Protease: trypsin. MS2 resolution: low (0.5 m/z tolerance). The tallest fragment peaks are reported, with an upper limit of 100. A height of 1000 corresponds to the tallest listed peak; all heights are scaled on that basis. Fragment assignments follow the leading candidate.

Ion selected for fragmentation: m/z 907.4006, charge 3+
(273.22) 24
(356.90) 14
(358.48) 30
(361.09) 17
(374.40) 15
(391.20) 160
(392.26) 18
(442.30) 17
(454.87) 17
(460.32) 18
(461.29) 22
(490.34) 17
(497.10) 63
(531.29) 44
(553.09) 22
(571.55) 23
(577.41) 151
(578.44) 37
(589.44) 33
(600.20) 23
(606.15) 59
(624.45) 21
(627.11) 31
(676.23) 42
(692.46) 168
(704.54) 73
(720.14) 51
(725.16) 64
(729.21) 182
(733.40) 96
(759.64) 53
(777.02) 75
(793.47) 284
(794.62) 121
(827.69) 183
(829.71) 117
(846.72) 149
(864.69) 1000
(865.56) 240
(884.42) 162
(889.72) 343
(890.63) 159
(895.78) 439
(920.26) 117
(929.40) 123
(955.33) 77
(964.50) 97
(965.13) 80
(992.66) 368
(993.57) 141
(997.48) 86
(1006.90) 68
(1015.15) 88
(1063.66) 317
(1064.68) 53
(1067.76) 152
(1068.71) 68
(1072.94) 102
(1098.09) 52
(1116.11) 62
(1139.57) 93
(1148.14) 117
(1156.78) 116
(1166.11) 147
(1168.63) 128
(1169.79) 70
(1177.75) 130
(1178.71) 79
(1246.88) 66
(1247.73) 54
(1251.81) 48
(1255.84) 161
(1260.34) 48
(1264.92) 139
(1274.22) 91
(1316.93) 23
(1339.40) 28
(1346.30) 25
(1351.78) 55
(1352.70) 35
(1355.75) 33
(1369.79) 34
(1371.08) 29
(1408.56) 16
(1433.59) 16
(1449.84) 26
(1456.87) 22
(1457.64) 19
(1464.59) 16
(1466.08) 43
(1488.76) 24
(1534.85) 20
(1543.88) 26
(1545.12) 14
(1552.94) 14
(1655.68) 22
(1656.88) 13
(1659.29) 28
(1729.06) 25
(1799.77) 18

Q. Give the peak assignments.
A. 273.22: b3+, 391.20: y3+, 392.26: y3+ isotope, 461.29: b5+, 497.10: y9++, 571.55: b6-H2O+, 577.41: y5+, 578.44: y5+ isotope, 589.44: b6+, 692.46: y6+, 704.54: b7+, 720.14: b14-H2O++, 729.21: b14++, 733.40: y14++, 777.02: y15++, 793.47: y7+, 794.62: y7+ isotope, 827.69: y16++, 829.71: b16++, 864.69: y8+, 865.56: y8+ isotope, 920.26: b18-H2O++ or b9+, 964.50: b19++, 992.66: y9+, 993.57: y9+ isotope, 1015.15: b20++, 1063.66: y10+, 1064.68: y10+ isotope, 1067.76: b10+, 1068.71: b10+ isotope, 1072.94: b21++, 1116.11: b22++, 1156.78: b23-H2O++, 1168.63: b11+, 1169.79: b11+ isotope, 1177.75: y11+, 1178.71: y11+ isotope, 1255.84: b12+, 1260.34: y24++, 1264.92: y12+ or b25-H2O++, 1351.78: y13+, 1352.70: y13+ isotope, 1369.79: b13+, 1456.87: b14+, 1534.85: y15-H2O+, 1543.88: b15+, 1552.94: y15+, 1729.06: b17+

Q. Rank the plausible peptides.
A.
1. SNATSKDESFTSNSSNAQATDSVSER: 99%

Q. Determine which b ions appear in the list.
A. b3, b5, b6, b7, b10, b11, b12, b13, b14, b15, b16, b17, b19, b20, b21 and b22.

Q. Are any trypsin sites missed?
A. Yes: after K6 (1 in all).